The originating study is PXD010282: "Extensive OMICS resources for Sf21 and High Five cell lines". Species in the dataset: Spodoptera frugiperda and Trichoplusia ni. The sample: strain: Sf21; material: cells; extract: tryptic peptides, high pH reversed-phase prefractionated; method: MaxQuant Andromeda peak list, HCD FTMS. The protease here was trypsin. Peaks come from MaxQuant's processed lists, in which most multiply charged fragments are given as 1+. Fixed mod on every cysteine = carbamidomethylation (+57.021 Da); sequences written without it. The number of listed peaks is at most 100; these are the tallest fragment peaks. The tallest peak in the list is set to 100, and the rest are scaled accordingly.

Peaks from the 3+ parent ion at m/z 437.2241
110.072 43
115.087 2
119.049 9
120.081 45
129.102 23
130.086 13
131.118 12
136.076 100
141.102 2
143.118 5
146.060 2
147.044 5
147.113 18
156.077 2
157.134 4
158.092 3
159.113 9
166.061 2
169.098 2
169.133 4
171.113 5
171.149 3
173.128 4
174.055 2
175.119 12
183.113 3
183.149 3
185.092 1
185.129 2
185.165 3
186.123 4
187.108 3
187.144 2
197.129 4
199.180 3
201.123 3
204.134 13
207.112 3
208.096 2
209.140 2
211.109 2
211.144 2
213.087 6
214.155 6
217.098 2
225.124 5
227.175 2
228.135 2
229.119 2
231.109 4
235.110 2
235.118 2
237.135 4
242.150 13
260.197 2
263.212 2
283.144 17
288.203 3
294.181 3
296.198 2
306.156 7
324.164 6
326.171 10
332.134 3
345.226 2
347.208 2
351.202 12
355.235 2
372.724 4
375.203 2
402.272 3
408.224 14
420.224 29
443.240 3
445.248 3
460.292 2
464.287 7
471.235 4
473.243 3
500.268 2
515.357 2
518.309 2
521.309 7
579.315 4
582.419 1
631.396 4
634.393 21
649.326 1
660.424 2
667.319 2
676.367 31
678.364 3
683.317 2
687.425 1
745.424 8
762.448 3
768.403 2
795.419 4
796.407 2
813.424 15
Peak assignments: [(147.11, "y1 +K"), (204.13, "y2 +G"), (351.20, "y3 +F"), (464.29, "y4 +L"), (579.32, "y5 +D"), (676.37, "y6 +P"), (813.42, "y7 +H"), (500.27, "y9++ +SV"), (129.10, "y1-H2O"), (130.09, "y1-NH3"), (186.12, "y2-H2O"), (187.11, "y2-NH3"), (795.42, "y7-H2O"), (283.14, "a2"), (185.09, "int. PD-CO"), (201.12, "int. DL-CO"), (207.11, "int. FS-CO"), (209.14, "int. VH-CO"), (213.09, "int. PD"), (217.10, "int. FS-H2O"), (229.12, "int. DL"), (235.11, "int. FS"), (235.12, "int. HP"), (237.14, "int. VH"), (306.16, "int. SVH-H2O"), (324.16, "int. SVH"), (326.17, "int. PDL"), (471.24, "int. FSVH"), (473.24, "int. PDLF"), (110.07, "imm(H)"), (120.08, "imm(F)"), (136.08, "imm(Y)")]
Likeliest peptide: YFSVHPDLFGK
P(correct): 99%
Monoisotopic mass: 1308.6503 Da
Mass error: +0.2 ppm
Share of listed intensity explained: 59%
Backbone bonds with an ion: 8 of 10